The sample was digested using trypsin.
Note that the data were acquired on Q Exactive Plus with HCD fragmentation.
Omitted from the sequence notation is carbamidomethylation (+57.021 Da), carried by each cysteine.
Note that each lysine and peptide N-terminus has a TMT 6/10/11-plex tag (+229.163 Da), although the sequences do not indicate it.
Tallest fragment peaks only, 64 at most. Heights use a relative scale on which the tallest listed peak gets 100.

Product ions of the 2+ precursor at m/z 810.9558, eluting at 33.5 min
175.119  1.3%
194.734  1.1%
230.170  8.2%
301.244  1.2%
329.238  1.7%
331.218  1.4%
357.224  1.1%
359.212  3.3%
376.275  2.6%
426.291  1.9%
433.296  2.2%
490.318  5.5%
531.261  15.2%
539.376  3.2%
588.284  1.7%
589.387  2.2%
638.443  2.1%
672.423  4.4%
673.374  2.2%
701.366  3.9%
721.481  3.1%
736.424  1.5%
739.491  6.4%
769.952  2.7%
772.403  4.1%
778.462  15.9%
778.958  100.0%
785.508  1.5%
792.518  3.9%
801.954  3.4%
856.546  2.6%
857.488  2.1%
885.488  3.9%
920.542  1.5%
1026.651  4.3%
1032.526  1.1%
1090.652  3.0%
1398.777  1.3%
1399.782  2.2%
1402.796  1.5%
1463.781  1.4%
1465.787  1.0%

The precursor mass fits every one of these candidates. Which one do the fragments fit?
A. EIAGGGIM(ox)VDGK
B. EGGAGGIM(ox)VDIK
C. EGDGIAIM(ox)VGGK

Choice C, EGDGIAIM(ox)VGGK. Matched b and y ions by option: 3 for A, 2 for B and 14 for C.

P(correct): 99%
Interpreted peaks: 230.170 is cleaved tag | 331.218 is a1 | 359.212 is b1 | 376.275 is y1 | 433.296 is y2 | 490.318 is y3 | 531.261 is b3 | 588.284 is b4 | 589.387 is y4 | 672.423 is y5-CH4SO | 673.374 is a5 | 701.366 is b5 | 736.424 is y5 | 772.403 is b6 | 778.958 is precursor-CH4SO^2 | 785.508 is y6-CH4SO | 801.954 is precursor-H2O^2 | 856.546 is y7-CH4SO | 857.488 is a7 | 885.488 is b7 | 920.542 is y7 | 1026.651 is y9-CH4SO | 1032.526 is b8 | 1090.652 is y9